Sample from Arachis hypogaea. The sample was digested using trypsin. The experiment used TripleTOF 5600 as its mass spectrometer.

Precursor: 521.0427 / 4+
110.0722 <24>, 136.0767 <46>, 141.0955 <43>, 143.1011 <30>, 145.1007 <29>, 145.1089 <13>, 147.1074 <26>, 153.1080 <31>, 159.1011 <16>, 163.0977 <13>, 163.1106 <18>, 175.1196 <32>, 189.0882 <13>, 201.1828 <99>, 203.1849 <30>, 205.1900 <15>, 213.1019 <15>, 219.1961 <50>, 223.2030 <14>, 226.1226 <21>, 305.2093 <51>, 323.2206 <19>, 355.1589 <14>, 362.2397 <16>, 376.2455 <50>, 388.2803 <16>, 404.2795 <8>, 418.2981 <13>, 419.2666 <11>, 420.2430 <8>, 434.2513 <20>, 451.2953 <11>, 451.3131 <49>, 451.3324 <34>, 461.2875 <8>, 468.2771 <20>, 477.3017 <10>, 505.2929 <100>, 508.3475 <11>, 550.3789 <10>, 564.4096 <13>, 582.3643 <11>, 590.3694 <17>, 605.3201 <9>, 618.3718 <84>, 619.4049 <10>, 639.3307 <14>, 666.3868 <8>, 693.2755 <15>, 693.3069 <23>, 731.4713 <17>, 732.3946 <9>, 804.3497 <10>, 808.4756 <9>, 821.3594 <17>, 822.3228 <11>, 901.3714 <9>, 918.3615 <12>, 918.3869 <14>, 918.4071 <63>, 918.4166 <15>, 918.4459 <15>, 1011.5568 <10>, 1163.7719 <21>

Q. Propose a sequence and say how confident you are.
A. [+304.2054]-AELLK[+304.2054]PQEEMER
Assignment confidence: 0.99

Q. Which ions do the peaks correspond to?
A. {"y1+": 175.12, "b1+": 376.25, "a2+": 477.30, "b2+": 505.29, "b3+": 618.37, "y5+": 693.28, "b4+": 731.47, "y9++": 732.39, "y6+": 821.36, "y7-NH3+": 901.37, "y7+": 918.41, "b5+": 1163.77}